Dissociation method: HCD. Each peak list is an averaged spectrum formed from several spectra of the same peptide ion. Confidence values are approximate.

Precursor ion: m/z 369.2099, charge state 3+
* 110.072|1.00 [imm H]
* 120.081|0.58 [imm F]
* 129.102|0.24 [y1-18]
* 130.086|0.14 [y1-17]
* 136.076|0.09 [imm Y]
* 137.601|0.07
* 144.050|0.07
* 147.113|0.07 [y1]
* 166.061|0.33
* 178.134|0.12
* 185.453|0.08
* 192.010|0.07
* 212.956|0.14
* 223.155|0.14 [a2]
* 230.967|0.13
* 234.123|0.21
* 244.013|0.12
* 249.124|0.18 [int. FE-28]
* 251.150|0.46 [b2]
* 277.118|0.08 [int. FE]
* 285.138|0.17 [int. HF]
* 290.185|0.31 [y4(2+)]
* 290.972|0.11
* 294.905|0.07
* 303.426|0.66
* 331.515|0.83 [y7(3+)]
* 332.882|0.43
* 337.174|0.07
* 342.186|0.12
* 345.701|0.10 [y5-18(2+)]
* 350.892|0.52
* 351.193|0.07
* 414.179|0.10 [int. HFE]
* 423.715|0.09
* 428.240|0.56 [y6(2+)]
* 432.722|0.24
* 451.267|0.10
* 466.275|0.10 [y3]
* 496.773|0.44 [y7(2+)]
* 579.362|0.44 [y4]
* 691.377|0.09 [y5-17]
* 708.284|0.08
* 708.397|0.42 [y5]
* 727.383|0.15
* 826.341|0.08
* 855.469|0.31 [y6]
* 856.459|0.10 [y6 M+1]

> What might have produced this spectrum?
LHFEIRYK (0.99)